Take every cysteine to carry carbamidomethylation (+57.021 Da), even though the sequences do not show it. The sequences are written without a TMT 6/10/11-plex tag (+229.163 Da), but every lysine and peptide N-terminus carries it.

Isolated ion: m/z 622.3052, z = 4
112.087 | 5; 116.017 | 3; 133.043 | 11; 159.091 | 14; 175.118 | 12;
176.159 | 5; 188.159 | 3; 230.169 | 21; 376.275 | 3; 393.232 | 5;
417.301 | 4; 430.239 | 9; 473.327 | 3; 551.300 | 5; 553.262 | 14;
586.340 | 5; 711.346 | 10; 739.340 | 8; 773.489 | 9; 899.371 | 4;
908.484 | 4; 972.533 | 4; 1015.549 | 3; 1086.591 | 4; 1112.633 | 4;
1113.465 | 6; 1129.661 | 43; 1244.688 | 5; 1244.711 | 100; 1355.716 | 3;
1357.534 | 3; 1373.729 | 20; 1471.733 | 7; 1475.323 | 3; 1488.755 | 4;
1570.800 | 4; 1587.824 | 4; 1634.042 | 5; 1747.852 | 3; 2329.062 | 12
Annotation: immonium R-NH3 (112.087); immonium C(cam) (133.043); immonium W (159.091); y1 (175.118); cleaved tag (230.169); b1 (393.232); y4 (430.239); b2 (553.262); y5 (586.340); a3 (711.346); b3 (739.340); b4 (899.371); y8-NH3 (1112.633); b6 (1113.465); y8 (1129.661); y9 (1244.688); y10-H2O (1355.716); b8 (1357.534); y10 (1373.729); y11-NH3 (1471.733); y11 (1488.755); y12-NH3 (1570.800); y12 (1587.824); y13 (1747.852)
Sequence: YCWCVDEDGKERPGTR (0.99)
Modified residues: only the fixed ones
Theoretical neutral mass: 2485.1884 Da
Precursor mass error: +1.3 ppm
Matched intensity: 57%
Source protein: Thyroglobulin type-1 domain-containing protein (NEMVEDRAFT_v1g107549, A7S7C2)
Organism: Nematostella vectensis
Stretches of unproven order: G9-E11, P13-T15

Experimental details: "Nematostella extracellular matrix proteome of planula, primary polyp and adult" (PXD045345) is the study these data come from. The sample was obtained from Nematostella vectensis. Recorded for this sample: material: decellularized mesoglea (extracellular matrix). Proteins were subjected to digestion with trypsin. Acquisition was done on Q Exactive.